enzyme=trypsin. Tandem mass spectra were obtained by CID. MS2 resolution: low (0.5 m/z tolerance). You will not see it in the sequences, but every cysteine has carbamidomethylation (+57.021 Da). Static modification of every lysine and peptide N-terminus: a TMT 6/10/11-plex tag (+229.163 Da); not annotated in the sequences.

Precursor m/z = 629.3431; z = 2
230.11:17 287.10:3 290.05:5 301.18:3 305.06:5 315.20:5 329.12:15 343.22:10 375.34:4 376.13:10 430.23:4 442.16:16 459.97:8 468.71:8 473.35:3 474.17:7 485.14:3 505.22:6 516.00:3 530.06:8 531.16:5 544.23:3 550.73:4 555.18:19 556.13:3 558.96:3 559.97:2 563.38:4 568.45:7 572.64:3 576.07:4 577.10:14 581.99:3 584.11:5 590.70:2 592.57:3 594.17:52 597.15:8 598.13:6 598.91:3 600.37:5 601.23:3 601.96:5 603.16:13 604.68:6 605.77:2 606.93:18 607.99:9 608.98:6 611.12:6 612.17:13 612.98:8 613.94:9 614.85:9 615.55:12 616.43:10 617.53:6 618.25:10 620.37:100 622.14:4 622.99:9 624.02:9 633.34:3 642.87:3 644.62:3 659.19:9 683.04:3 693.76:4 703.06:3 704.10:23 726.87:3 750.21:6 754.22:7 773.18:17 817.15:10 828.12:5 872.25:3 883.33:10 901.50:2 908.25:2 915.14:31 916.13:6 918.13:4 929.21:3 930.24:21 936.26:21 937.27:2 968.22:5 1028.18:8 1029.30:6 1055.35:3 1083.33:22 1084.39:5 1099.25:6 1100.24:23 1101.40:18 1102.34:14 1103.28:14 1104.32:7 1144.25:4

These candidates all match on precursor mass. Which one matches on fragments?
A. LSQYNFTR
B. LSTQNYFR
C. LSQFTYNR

Choice B (LSTQNYFR).

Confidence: 0.99
Fragment matches: 485.14 [y3] | 828.12 [y6] | 915.14 [y7] | 343.22 [b1] | 430.23 [b2] | 659.19 [b4] | 773.18 [b5] | 936.26 [b6] | 1083.33 [b7] | 305.06 [y2-NH3] | 315.20 [a1] | 620.37 [precursor-H2O 2+] | 916.13 [y7 isotope] | 937.27 [b6 isotope] | 1084.39 [b7 isotope]